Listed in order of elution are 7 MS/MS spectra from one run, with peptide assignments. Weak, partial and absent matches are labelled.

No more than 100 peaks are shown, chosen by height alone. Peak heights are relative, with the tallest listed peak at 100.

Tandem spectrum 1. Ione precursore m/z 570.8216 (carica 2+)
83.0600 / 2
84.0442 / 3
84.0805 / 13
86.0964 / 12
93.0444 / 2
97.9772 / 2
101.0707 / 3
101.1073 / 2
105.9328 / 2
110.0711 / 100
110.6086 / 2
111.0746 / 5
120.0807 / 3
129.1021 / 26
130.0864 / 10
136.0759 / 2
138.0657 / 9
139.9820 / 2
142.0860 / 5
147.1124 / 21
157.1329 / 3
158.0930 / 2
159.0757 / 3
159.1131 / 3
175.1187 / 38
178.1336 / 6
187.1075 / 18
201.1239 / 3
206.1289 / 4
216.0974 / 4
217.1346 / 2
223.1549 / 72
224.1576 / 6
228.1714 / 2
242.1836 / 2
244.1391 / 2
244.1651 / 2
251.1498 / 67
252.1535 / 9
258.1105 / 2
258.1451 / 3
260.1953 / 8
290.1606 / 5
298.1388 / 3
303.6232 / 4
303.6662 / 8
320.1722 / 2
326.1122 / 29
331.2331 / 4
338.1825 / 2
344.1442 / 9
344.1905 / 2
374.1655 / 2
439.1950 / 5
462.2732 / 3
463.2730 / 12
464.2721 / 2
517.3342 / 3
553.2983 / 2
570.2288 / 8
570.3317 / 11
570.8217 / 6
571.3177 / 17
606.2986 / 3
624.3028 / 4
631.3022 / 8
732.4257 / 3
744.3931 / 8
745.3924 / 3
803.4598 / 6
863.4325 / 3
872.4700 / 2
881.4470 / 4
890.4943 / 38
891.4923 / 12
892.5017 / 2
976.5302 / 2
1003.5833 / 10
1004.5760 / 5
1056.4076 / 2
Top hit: HLSASQK(cm)ALK (0.75)
Fragment ions:
84.0442 → imm. Q-NH3
84.0805 → imm. K-NH3
86.0964 → imm. L/I
101.0707 → imm. Q
101.1073 → imm. K
110.0711 → imm. H
111.0746 → imm. H iso1
129.1021 → y1-H2O
130.0864 → y1-NH3
147.1124 → y1
159.0757 → int. SA
201.1239 → int. LS
216.0974 → int. SQ
223.1549 → a2
224.1576 → a2 iso1
242.1836 → y2-H2O
251.1498 → b2
252.1535 → b2 iso1
258.1451 → int. K(cm)A
260.1953 → y2
320.1722 → b3-H2O
331.2331 → y3
338.1825 → b3
374.1655 → int. SASQ
517.3342 → y4
570.8217 → parent^2
606.2986 → b6-H2O
624.3028 → b6
732.4257 → y6
803.4598 → y7
863.4325 → b8-H2O
881.4470 → b8
890.4943 → y8
891.4923 → y8 iso1
892.5017 → y8 iso2
976.5302 → b9-H2O
1003.5833 → y9

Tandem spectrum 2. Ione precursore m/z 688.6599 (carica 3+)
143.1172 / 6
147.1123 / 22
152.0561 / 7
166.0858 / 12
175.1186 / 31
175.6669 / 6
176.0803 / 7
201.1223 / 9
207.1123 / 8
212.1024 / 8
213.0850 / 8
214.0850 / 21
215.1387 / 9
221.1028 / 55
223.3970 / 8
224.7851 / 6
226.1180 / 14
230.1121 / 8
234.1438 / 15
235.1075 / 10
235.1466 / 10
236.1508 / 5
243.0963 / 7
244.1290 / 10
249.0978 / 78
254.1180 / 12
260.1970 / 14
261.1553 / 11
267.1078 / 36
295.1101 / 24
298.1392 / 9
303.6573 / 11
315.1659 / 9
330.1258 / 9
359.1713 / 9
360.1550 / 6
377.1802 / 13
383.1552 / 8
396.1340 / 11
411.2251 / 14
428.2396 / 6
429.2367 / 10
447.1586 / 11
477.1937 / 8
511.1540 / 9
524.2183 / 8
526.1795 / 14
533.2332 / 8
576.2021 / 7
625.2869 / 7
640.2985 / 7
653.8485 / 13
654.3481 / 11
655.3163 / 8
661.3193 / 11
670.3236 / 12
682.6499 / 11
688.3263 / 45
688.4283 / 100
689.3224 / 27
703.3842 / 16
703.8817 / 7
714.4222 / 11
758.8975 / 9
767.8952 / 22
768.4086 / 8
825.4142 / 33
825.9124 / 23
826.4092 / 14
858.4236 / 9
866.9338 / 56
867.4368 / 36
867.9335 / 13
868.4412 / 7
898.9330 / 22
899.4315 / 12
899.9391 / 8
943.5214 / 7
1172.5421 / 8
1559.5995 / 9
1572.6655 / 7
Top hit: EHM(ox)DEVC(cam)SSQLLTSVRR via the M+1 peak (0.90)
Fragment ions:
175.1186 → y1
249.0978 → b2-H2O
267.1078 → b2
396.1340 → b3-H2O
511.1540 → b4-H2O
653.8485 → y11^2
654.3481 → y11^2 iso1
682.6499 → parent-NH3^3
688.3263 → parent^3
703.3842 → y12^2
703.8817 → y12^2 iso1
714.4222 → y6-NH3
758.8975 → y13-H2O^2
767.8952 → y13^2
825.4142 → y14^2
825.9124 → y14^2 iso1
826.4092 → y14^2 iso2
866.9338 → y15-CH4SO^2
867.4368 → y15-CH4SO^2 iso1
867.9335 → y15-CH4SO^2 iso2
868.4412 → y15-CH4SO^2 iso3
898.9330 → y15^2
899.4315 → y15^2 iso1
899.9391 → y15^2 iso2

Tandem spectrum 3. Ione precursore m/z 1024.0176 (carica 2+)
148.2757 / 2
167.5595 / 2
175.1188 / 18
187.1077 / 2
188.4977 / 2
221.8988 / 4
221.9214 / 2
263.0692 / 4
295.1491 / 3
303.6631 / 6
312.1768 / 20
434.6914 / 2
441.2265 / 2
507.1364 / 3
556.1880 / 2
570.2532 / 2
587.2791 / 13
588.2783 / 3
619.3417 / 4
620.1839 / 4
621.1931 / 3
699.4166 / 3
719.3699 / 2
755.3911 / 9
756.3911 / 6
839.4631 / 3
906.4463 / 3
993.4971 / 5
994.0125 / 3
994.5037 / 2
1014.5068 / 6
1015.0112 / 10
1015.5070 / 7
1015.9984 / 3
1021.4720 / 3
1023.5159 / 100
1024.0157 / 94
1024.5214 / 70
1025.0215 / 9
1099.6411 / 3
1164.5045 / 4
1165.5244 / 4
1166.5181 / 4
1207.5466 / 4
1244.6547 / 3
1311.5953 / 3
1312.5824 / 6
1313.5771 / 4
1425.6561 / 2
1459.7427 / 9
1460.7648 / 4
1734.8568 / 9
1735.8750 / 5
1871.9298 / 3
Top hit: VSREDSQYLELATLEHR via the M+1 peak (0.90)
Fragment ions:
175.1188 → y1
187.1077 → b2
295.1491 → y2-NH3
312.1768 → y2
441.2265 → y3
570.2532 → b5-NH3
587.2791 → b5
588.2783 → b5 iso1
839.4631 → y7
1014.5068 → parent-H2O^2
1015.0112 → parent-NH3^2
1015.5070 → parent-NH3^2 iso1
1023.5159 → parent^2
1024.0157 → parent^2 iso1
1024.5214 → parent^2 iso2
1025.0215 → parent^2 iso3
1207.5466 → b10
1244.6547 → y10
1459.7427 → y12
1734.8568 → b15
1735.8750 → b15 iso1
1871.9298 → b16

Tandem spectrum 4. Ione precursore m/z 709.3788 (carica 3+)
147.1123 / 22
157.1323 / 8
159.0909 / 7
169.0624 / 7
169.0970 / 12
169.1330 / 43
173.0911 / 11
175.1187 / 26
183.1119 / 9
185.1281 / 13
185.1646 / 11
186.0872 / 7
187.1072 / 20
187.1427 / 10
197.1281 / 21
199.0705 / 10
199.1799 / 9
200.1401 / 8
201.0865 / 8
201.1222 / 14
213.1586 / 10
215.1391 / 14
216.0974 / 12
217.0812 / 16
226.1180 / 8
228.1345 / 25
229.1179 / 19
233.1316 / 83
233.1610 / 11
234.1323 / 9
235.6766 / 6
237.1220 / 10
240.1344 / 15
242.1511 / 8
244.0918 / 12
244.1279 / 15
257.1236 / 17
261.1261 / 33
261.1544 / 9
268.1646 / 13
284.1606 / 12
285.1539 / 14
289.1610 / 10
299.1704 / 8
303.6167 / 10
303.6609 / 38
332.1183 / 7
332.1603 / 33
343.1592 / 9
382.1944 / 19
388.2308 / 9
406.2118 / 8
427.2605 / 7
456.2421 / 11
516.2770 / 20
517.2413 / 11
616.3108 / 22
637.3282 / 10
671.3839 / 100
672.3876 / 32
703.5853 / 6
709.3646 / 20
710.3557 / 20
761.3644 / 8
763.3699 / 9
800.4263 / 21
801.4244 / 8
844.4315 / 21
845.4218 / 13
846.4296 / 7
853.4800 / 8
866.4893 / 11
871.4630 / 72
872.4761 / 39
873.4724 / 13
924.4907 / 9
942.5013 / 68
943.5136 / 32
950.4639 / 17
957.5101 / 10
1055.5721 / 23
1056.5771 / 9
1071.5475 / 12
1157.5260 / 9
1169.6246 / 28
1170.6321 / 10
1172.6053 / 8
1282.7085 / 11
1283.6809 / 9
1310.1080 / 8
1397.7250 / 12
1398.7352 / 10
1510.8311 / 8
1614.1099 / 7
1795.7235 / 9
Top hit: M(ox)IAGQVLDINLAAEPK(cm)VNR (0.75)
Fragment ions:
157.1323 → int. IA-CO
173.0911 → int. AE-CO
175.1187 → y1
185.1281 → int. IA
185.1646 → int. VL-CO
186.0872 → int. GQ
197.1281 → b2-CH4SO
200.1401 → int. QV-CO
201.0865 → int. AE
201.1222 → int. LD-CO
213.1586 → int. VL
228.1345 → int. QV
229.1179 → int. LD
233.1316 → a2
234.1323 → a2 iso1
242.1511 → int. IAG
257.1236 → int. AGQ
261.1261 → b2
268.1646 → b3-CH4SO
284.1606 → int. PK(cm)
285.1539 → int. GQV
289.1610 → y2
299.1704 → int. NLA
332.1603 → b3
343.1592 → int. DIN
388.2308 → y3
456.2421 → int. QVLD
517.2413 → b5
616.3108 → b6
671.3839 → y5
672.3876 → y5 iso1
800.4263 → y6
801.4244 → y6 iso1
844.4315 → b8
871.4630 → y7
924.4907 → y8-H2O
942.5013 → y8
957.5101 → b9
1055.5721 → y9
1056.5771 → y9 iso1
1071.5475 → b10
1169.6246 → y10
1170.6321 → y10 iso1
1282.7085 → y11
1397.7250 → y12
1398.7352 → y12 iso1
1510.8311 → y13

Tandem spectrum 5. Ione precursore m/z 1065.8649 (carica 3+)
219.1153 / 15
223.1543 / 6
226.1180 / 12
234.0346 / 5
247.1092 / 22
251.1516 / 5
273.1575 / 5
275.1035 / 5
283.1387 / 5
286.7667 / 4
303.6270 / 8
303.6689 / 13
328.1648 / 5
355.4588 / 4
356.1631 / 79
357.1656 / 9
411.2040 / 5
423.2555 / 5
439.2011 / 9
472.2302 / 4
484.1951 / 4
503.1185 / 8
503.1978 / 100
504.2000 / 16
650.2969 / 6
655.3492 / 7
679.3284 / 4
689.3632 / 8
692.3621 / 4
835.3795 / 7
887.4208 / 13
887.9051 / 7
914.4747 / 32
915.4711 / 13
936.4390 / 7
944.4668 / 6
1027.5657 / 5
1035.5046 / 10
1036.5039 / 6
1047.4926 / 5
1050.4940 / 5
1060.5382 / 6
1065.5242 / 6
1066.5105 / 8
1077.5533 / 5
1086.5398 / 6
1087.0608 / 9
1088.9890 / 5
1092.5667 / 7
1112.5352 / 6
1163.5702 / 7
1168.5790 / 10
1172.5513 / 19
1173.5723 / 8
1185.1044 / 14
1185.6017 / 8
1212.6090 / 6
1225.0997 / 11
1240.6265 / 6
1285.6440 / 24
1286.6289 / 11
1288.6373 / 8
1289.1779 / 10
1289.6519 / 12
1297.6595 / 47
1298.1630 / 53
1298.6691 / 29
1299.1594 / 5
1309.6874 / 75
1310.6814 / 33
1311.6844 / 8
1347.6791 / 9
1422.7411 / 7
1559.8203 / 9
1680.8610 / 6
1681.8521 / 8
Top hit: C(pyrocam)IVM(ox)VPQWGTHQTVHLPGQLPQHEYLK (0.40)
Fragment ions:
219.1153 → int. VM(ox)-CO
223.1543 → int. HL-CO
226.1180 → int. PQ
247.1092 → int. VM(ox)
251.1516 → int. HL
283.1387 → int. PGQ
328.1648 → a3
356.1631 → b3
357.1656 → b3 iso1
423.2555 → y3
439.2011 → b4-CH4SO
503.1978 → b4
504.2000 → b4 iso1
655.3492 → y11^2
689.3632 → y5
887.4208 → b15^2
914.4747 → y7
915.4711 → y7 iso1
1027.5657 → y8
1185.1044 → y20^2
1185.6017 → y20^2 iso1
1240.6265 → y21-NH3^2
1288.6373 → y22-H2O^2
1289.1779 → y22-NH3^2
1297.6595 → y22^2
1298.1630 → y22^2 iso1
1298.6691 → y22^2 iso2
1299.1594 → y22^2 iso3
1309.6874 → y11
1310.6814 → y11 iso1
1311.6844 → y11 iso2
1559.8203 → y13

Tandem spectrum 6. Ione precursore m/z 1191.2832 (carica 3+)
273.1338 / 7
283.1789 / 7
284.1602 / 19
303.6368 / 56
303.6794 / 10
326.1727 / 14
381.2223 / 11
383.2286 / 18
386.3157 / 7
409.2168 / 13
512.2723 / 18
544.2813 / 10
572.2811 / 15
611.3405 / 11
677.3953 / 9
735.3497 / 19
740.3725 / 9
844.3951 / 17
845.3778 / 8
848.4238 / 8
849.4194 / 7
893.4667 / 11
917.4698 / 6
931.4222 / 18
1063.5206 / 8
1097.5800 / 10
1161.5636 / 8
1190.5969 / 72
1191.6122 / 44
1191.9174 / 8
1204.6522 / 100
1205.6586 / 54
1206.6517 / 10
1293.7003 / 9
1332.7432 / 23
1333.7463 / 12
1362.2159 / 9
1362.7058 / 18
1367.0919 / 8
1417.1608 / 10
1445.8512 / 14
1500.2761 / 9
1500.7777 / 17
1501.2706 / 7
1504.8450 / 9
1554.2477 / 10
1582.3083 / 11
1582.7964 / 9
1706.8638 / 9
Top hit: IASHYYITNDTVQTYN(deam)QLLKPTLSEIELFR (0.35); or IASHYYITNDTVQ(deam)TYNQLLKPTLSEIELFR (0.15); or IASHYYITNDTVQTYNQLLKPTLSEIELFR via the M+1 peak (0.15); or IASHYYITNDTVQTYNQ(deam)LLKPTLSEIELFR (0.15)
Fragment ions (first sequence):
381.2223 → a4
409.2168 → b4
572.2811 → b5
677.3953 → y5
735.3497 → b6
848.4238 → b7
849.4194 → b7 iso1
893.4667 → y7
1063.5206 → b9
1097.5800 → y18^2
1204.6522 → y10
1205.6586 → y10 iso1
1206.6517 → y10 iso2
1332.7432 → y11
1333.7463 → y11 iso1
1362.7058 → y23^2
1445.8512 → y12
1582.3083 → y26^2
1582.7964 → y26^2 iso1

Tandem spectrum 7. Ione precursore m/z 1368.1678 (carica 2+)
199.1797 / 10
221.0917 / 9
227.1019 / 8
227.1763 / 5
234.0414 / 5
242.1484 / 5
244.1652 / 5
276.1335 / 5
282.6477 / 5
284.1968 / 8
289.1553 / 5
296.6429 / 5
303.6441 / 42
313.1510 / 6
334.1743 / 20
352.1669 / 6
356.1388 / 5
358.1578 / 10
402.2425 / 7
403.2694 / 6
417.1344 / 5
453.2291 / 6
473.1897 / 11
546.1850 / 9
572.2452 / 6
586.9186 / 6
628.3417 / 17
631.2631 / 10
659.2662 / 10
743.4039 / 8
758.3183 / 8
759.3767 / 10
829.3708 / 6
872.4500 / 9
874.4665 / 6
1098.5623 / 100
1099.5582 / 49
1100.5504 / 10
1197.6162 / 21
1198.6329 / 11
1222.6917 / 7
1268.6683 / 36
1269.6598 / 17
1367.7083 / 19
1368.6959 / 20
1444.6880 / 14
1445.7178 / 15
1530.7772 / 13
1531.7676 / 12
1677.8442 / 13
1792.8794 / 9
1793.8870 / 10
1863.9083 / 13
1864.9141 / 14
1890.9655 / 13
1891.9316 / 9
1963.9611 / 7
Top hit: IWDDEIVADFYVAVPEIMPELNR via the M+1 peak (0.99)
Fragment ions:
227.1019 → int. PE
284.1968 → int. IVA
289.1553 → y2
334.1743 → int. YVA
358.1578 → int. DEI
402.2425 → y3
417.1344 → int. WDD
628.3417 → y5
631.2631 → a5
659.2662 → b5
759.3767 → y6
872.4500 → y7
1098.5623 → y9
1099.5582 → y9 iso1
1197.6162 → y10
1268.6683 → y11
1530.7772 → y13
1531.7676 → y13 iso1
1677.8442 → y14
1792.8794 → y15
1793.8870 → y15 iso1
1863.9083 → y16
1864.9141 → y16 iso1

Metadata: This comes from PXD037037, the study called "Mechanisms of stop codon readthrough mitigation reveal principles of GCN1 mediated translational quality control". Species listed for the study: Caenorhabditis elegans and Homo sapiens. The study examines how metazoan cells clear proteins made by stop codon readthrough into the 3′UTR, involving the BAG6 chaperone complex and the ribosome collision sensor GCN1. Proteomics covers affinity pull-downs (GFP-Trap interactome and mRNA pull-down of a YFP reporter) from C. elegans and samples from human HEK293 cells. The proteins underwent trypsin digestion. MS instrument: Q Exactive HF | fragmentation: HCD.